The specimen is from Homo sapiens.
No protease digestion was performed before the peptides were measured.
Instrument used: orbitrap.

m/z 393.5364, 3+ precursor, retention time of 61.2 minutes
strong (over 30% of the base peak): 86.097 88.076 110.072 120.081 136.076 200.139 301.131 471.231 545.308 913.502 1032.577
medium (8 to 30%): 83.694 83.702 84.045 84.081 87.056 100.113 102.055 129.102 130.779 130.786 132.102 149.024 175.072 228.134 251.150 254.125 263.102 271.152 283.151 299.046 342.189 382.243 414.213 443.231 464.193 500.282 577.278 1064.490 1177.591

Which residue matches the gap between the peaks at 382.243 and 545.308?
The gap amounts to 163.065; the matching residue is tyrosine (Y) at residue mass 163.063.

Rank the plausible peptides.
{"NRAEYYHLL": "99%"}

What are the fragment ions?
132.102,y1
382.243,y3
545.308,y4
271.152,b2
342.189,b3
471.231,b4
254.125,b2-NH3
87.056,a1
251.150,int(HL)
301.131,int(YH)
414.213,int(YHL)
464.193,int(YYH)
577.278,int(YYHL)
84.045,immonium E-H2O
86.097,immonium L/I
102.055,immonium E
110.072,immonium H
136.076,immonium Y

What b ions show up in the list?
b2, b3 and b4.